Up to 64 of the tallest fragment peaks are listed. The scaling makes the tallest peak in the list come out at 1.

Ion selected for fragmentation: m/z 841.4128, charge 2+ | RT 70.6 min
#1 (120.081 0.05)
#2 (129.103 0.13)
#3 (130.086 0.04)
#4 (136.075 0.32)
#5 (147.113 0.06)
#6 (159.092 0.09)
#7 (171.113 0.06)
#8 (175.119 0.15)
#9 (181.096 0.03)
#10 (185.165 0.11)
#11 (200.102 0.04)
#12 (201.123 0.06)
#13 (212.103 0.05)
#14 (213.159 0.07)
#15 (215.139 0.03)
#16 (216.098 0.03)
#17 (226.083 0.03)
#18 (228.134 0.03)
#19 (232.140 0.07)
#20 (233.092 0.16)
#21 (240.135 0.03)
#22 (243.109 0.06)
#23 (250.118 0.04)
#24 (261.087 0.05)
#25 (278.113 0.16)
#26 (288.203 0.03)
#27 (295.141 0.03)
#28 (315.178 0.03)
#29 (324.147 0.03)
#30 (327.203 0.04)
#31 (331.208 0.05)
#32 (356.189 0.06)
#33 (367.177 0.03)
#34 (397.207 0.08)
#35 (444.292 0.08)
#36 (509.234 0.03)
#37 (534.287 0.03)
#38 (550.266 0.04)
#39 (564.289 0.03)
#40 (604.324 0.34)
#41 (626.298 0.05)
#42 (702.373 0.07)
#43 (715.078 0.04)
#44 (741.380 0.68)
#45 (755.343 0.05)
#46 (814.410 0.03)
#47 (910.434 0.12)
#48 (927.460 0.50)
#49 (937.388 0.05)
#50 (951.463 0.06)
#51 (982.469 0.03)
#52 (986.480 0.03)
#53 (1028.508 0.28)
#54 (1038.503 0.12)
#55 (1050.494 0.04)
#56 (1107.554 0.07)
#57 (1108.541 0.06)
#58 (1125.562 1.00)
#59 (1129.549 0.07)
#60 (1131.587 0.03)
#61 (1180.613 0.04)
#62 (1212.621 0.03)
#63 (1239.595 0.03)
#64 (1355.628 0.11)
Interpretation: VINPEFNIEAHENR
Confidence: 90%
PTMs: none; Theoretical neutral mass: 1680.8220 Da; Protein match: E1 ubiquitin-activating enzyme (A0A3Q0KRK3); Residues: 537-550; Stretches of unproven order: V1-I2, P4-E5, A10-N13
Peak assignments:
y1 175.119
y5 626.298
y6 755.343
y8 982.469
y9 1129.549
y11 1355.628
b2 213.159
b3 327.203
b7 814.410
a2 185.165
immonium F 120.081

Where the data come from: Sample from Schistosoma mansoni. Recorded for this sample: material: male head; time: adult, 45 days after mouse infection; sex: male. Peptides were produced with trypsin as the protease.